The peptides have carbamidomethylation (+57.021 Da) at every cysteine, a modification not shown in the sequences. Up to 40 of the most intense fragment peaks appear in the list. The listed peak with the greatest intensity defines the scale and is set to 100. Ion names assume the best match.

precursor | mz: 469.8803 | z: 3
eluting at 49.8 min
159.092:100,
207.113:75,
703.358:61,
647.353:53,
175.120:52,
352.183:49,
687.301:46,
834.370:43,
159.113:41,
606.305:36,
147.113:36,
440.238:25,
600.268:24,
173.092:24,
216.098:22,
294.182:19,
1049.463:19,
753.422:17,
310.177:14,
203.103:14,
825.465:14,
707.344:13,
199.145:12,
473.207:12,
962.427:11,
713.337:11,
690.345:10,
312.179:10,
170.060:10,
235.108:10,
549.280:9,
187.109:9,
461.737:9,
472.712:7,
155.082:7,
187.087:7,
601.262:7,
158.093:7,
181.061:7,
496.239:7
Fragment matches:
| m/z | ion |
|---|---|
| 155.082 | b2-H2O |
| 158.093 | y1-NH3 |
| 159.092 | W immonium |
| 173.092 | b2 |
| 175.120 | y1 |
| 207.113 | int. FS-CO |
| 216.098 | int. SQ |
| 235.108 | int. FS |
| 312.179 | y2 |
| 440.238 | y4 |
| 472.712 | y8-H2O++ |
| 473.207 | y8-NH3++ |
| 600.268 | y5 |
| 687.301 | y6 |
| 834.370 | y7 |
| 962.427 | y8 |
| 1049.463 | y9 |
What it could be:
1) TAWSQFSCGAHR [very strong, 99%]
Mods: only the fixed ones; Calculated mass: 1406.6150 Da; Mass error: +2.9 ppm; Backbone bonds with an ion: 9 of 11; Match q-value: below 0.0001; Neutral mass: 1406.619 Da

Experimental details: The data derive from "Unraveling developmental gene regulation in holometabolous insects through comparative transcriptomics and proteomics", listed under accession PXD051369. Sample species: Bombyx mori. The sample: material: whole animal; time: pupa, day 3 post-pupation; stage: pupa. The protease used was trypsin. Fragmentation by HCD; spectra measured on Orbitrap Exploris 480.